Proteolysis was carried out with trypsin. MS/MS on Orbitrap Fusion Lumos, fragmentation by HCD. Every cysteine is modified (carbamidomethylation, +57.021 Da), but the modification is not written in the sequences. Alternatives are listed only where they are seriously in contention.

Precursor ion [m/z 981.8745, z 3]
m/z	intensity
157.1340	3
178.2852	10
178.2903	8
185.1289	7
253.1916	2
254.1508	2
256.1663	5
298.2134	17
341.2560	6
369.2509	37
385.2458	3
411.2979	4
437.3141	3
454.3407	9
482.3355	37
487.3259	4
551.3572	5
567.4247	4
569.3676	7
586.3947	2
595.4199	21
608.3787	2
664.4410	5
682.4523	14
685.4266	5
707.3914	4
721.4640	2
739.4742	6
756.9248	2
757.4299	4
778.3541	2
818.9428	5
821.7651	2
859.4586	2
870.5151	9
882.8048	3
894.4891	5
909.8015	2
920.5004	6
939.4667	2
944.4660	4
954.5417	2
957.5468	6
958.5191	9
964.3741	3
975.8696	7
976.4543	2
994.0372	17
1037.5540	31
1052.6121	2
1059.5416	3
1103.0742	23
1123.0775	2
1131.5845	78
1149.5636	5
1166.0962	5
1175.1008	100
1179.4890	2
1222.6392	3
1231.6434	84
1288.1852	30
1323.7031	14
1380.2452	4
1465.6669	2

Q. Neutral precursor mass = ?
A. 2942.602 Da, obtained as 3 × (m/z − 1.00728).

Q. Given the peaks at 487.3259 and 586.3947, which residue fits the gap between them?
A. The residue matching the gap of 99.0688 is valine (V), residue mass 99.0684.

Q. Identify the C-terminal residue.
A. Residue: lysine (K).

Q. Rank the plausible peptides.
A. LALAILSGMSAQQFVNAVEREEVGALVK
Confidence: firm
Alternatives: nothing close

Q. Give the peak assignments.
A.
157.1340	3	a2
178.2852	10	?
178.2903	8	?
185.1289	7	b2
253.1916	2	?
254.1508	2	?
256.1663	5	internal ALA
298.2134	17	b3
341.2560	6	y3-H2O
369.2509	37	b4
385.2458	3	internal AILS
411.2979	4	internal LAIL
437.3141	3	?
454.3407	9	a5
482.3355	37	b5
487.3259	4	y5
551.3572	5	?
567.4247	4	a6
569.3676	7	y6-NH3
586.3947	2	y6
595.4199	21	b6
608.3787	2	?
664.4410	5	b7-H2O
682.4523	14	b7
685.4266	5	?
707.3914	4	y13(2+)
721.4640	2	b8-H2O
739.4742	6	b8
756.9248	2	y14(2+)
757.4299	4	?
778.3541	2	?
818.9428	5	?
821.7651	2	?
859.4586	2	?
870.5151	9	b9
882.8048	3	y25(3+)
894.4891	5	y16(2+)
909.8015	2	?
920.5004	6	y26(3+)
939.4667	2	?
944.4660	4	?
954.5417	2	?
957.5468	6	b10
958.5191	9	y17(2+)
964.3741	3	?
975.8696	7	p-H2O(3+)
976.4543	2	?
994.0372	17	y18(2+)
1037.5540	31	y19(2+)
1052.6121	2	?
1059.5416	3	?
1103.0742	23	y20(2+)
1123.0775	2	y21-NH3(2+)
1131.5845	78	y21(2+)
1149.5636	5	?
1166.0962	5	y22-H2O(2+)
1175.1008	100	y22(2+)
1179.4890	2	?
1222.6392	3	y23-H2O(2+)
1231.6434	84	y23(2+)
1288.1852	30	y24(2+)
1323.7031	14	y25(2+)
1380.2452	4	y26(2+)
1465.6669	2	?